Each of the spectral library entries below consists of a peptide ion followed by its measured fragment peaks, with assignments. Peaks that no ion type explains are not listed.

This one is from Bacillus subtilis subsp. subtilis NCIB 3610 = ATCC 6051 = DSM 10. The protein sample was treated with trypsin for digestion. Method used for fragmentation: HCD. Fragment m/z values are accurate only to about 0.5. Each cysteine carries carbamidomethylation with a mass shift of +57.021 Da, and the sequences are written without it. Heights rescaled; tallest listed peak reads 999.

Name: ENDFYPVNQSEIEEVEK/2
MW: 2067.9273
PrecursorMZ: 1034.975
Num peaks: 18
226.1 300 b2-H2O
244.1 148 b2
276.1 114 y2
341.1 999 b3-H2O
359.1 793 b3
360.1 220 b3 M+1
375.1 111 y3
478.1 318 a4
488.1 189 b4-H2O
504.3 147 y4
506.1 238 b4
507.1 94 b4 M+1
633.2 169 y5
641.2 140 a5
669.2 78 b5
746.4 137 y6
747.3 73 y6 M+1
962.3 159 y8 or b8-NH3
Est. probability: 0.99

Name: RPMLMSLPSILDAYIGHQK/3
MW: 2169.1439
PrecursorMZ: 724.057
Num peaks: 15
226.0 368 a2
452.1 379 y4-NH3
469.1 331 y4
480.2 221 b4-H2O
498.2 540 b4
582.2 334 y5
611.2 999 b5-H2O or b11-H2O^2
716.4 284 b6
801.3 255 a7
829.5 933 b7
830.4 313 b7 M+1
931.3 457 y8
1044.4 274 y9
1045.4 229 y9 M+1
1126.5 242 b10
Est. probability: 0.99